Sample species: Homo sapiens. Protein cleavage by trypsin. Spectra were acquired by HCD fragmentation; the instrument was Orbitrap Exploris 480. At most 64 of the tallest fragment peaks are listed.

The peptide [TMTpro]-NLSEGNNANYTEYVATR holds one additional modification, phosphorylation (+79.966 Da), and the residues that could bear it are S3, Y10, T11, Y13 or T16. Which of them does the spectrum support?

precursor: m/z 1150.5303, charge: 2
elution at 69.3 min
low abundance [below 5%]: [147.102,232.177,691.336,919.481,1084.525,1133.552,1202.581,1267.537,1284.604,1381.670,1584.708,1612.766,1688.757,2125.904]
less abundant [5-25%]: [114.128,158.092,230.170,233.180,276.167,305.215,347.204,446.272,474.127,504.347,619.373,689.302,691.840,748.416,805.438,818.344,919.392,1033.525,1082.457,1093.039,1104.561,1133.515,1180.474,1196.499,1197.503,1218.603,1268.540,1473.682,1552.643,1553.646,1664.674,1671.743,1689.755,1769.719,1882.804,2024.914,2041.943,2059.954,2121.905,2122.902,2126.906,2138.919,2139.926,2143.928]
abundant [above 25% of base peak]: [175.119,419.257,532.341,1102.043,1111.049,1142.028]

The position is Y13, as in [TMTpro]-NLSEGNNANYTEY[Phospho]VATR. Y13 accounts for y5 at 689.302 and y6 at 818.344, which T11 cannot do. y5 at 689.302, y6 at 818.344 and y7 at 919.392 can be explained by Y13 but not by Y10. Ion evidence (y2 at 276.167, y3 at 347.204 and y4 at 446.272) fits Y13, not T16.

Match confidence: 0.99
Annotated peaks: 158.092 (y1-NH3), 175.119 (y1), 276.167 (y2), 305.215 (intact tag), 347.204 (y3), 419.257 (b1), 446.272 (y4), 474.127 (internal TEY[Phospho]), 504.347 (a2), 532.341 (b2), 619.373 (b3), 689.302 (y5), 748.416 (b4), 805.438 (b5), 818.344 (y6), 919.392 (y7), 919.481 (b6), 1033.525 (b7), 1082.457 (y8), 1104.561 (b8), 1196.499 (y9), 1197.503 (y9 13C), 1218.603 (b9), 1267.537 (y10), 1381.670 (b10), 1552.643 (y13), 1664.674 (y14-NH3)